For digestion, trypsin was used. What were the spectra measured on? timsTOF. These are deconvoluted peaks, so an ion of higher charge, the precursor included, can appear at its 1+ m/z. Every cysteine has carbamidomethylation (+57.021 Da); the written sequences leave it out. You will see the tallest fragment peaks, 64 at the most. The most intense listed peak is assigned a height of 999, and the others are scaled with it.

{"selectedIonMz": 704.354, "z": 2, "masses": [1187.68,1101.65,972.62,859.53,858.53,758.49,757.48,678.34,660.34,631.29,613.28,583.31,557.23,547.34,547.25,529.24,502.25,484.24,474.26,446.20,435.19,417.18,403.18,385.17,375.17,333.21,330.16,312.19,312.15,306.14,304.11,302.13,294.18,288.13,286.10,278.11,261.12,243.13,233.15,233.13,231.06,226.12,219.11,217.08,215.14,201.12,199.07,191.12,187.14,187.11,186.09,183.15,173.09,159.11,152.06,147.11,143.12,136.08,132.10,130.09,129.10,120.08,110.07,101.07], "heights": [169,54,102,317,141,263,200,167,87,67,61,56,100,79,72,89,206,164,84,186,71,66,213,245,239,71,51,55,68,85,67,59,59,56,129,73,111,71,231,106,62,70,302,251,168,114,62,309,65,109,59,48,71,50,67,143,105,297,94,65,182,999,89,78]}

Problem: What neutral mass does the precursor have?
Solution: 1406.693 Da, calculated as (m/z − 1.00728) × 2.

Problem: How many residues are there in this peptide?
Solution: 13 residues.

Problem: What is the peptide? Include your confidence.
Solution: VSDTVVEPYNATL [confident]

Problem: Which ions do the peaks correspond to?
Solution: 132.10 -> y(1), 136.08 -> imm. Y, 159.11 -> a(2), 187.11 -> b(2), 215.14 -> y(2)-H2O, 233.15 -> y(2), 286.10 -> int(SDT-H2O), 302.13 -> b(3), 304.11 -> int(SDT), 375.17 -> int(PYN), 385.17 -> b(4)-H2O, 403.18 -> b(4), 446.20 -> int(PYNA), 474.26 -> a(5), 484.24 -> b(5)-H2O, 502.25 -> b(5), 547.25 -> int(PYNAT), 583.31 -> b(6)-H2O, 660.34 -> y(6)-H2O, 678.34 -> y(6)

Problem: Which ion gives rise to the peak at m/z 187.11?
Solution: The identity of the m/z 187.11 peak is b(2): the first 2 residues (VS), charge 1+.

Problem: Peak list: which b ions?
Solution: b2, b3, b4 and b5.

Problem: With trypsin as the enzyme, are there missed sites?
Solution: No missed cleavages.